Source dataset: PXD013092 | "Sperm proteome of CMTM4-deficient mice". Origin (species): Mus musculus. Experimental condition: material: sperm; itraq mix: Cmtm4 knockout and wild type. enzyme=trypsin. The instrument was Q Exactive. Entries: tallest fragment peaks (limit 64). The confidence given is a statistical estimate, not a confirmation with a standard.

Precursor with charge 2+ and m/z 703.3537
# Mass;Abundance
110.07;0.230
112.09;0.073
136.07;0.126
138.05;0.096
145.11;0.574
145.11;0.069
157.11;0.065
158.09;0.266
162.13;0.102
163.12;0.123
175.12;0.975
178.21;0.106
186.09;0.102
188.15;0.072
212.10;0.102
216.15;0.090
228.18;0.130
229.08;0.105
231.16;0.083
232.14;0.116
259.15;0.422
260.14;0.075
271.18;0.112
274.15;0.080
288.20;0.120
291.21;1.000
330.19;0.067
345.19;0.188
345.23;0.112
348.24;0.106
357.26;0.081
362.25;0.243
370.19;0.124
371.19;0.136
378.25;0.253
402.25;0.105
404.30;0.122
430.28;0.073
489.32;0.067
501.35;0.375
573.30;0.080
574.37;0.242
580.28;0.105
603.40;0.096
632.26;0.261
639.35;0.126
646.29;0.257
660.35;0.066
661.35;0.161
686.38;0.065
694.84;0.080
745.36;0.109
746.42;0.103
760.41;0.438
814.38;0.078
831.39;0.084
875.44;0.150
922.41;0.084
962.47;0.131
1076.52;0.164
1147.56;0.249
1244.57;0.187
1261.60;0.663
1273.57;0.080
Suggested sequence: [iTRAQ4plex]-NANSDVC[Carbamidomethyl]AAALR
Match probability: 99%
Formula: C53[13C]3H96N19[15N]O20S | Monoisotopic mass: 1404.6901 Da | Cleavages seen: 9 of 11 | Protein match: Proline-, glutamic acid- and leucine-rich protein 1 (Pelp1, Q9DBD5) | Taxon: Mus musculus | Measured neutral mass: 1404.693 Da | Stretches of unproven order: C7-A8
Marked peaks:
112.09 imm R-NH3
145.11 cleaved tag
157.11 y1-H2O
158.09 y1-NH3
175.12 y1
231.16 a1
259.15 b1
271.18 y2-NH3
288.20 y2
330.19 b2
430.28 y4
646.29 b5
661.35 y6
694.84 precursor-NH3 2+
745.36 b6
760.41 y7
875.44 y8
962.47 y9
1076.52 y10
1147.56 y11